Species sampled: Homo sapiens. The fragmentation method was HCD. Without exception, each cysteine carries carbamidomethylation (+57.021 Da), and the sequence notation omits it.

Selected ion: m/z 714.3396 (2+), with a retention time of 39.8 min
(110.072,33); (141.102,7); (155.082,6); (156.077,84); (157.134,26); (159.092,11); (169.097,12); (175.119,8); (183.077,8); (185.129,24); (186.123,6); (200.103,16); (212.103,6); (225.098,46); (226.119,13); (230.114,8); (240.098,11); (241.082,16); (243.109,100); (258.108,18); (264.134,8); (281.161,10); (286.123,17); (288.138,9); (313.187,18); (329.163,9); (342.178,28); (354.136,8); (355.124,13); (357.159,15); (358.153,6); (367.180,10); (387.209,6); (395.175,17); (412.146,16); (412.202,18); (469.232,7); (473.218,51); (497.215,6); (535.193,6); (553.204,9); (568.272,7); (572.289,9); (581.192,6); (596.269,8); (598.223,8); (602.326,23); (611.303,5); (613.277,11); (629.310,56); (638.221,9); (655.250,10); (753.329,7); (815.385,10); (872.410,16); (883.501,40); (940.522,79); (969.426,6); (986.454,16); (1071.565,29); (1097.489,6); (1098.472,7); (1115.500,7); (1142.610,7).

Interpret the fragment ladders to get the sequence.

Precursor m/z 714.3396, charge 2+, neutral mass 1426.665 Da.

y ions, from the C-terminus, starting at water plus a proton (19.018):
y1 156.077: +137.059 = H
y2 243.109: +87.032 = S
y3 342.178: +99.069 = V
y4 473.218: +131.040 = M
y5 572.289: +99.071 = V
y6 629.310: +57.021 = G
y7 815.385: +186.075 = W
y8 872.410: +57.025 = G
y9 986.454: +114.044 = N
y10 1115.500: +129.046 = E
Remaining mass between the last y ion and MH+: 312.17 = a stretch of undetermined residues

b series, read from the N-terminus, starting from a proton (1.007):
b2 185.129: +184.122 = a gap that may be A + L/I (this step gives no order)
b3 313.187: +128.058 = Q

The steps fix <gap 184.122>QENGWGVMVSH, where a mass stands for residues that they leave open.

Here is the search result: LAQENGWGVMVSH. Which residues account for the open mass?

The gap of 184.122 is LA, calculated 184.121.
Peptide mass: 1426.666 Da (calculated).

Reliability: 99%
Matched peaks: 156.08 [y1+ +H], 243.11 [y2+ +S], 342.18 [y3+ +V], 473.22 [y4+ +M], 572.29 [y5+ +V], 629.31 [y6+ +G], 815.39 [y7+ +W], 872.41 [y8+ +G], 986.45 [y9+ +N], 1115.50 [y10+ +E], 185.13 [b2+ +LA], 313.19 [b3+ +Q], 225.10 [y2-H2O+], 611.30 [y6-H2O+], 969.43 [y9-NH3+], 1097.49 [y10-H2O+], 1098.47 [y10-NH3+], 613.28 [y11-H2O++], 596.27 [b6-NH3+], 157.13 [a2+], 200.10 [AQ internal], 230.11 [QE-CO internal], 240.10 [QE-H2O internal], 258.11 [QE internal], 288.14 [GVM internal], 358.15 [NGW internal], 387.21 [GVMV internal], 110.07 [immonium H], 159.09 [immonium W]